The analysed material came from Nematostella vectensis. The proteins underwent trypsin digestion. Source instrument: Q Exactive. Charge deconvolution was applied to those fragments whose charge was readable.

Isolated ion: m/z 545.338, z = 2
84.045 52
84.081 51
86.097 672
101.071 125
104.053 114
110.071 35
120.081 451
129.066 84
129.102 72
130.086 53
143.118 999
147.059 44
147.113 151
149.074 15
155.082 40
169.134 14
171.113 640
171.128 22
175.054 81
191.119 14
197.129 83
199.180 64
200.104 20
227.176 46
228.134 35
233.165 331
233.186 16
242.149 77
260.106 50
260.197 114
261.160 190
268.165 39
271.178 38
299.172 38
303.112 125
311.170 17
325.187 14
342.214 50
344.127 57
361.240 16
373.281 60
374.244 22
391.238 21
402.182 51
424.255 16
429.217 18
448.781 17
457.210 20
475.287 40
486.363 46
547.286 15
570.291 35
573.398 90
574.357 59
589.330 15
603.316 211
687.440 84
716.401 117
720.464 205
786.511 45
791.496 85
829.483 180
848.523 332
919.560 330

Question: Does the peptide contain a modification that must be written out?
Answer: No, none.

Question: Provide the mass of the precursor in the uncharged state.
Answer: It is 1088.661 Da, since (m/z − 1.00728) × 2 gives that value.

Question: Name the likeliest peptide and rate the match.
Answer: GLAGAFSLLLK (99%)

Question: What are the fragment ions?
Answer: 143.118 -> a2, 86.097 -> immonium L/I, 171.113 -> b2, 120.081 -> immonium F, 848.523 -> y8, 919.560 -> y9, 720.464 -> y6, 147.113 -> y1, 101.071 -> int. AG-CO, 260.197 -> y2, 573.398 -> y5, 791.496 -> y7, 129.066 -> int. AG, 242.149 -> b3, 129.102 -> y1-H2O, 199.180 -> int. LL-CO, 373.281 -> y3, 130.086 -> y1-NH3, 84.081 -> immonium K-NH3, 227.176 -> int. LL, 486.363 -> y4, 299.172 -> b4, 271.178 -> a4, 200.104 -> int. AGA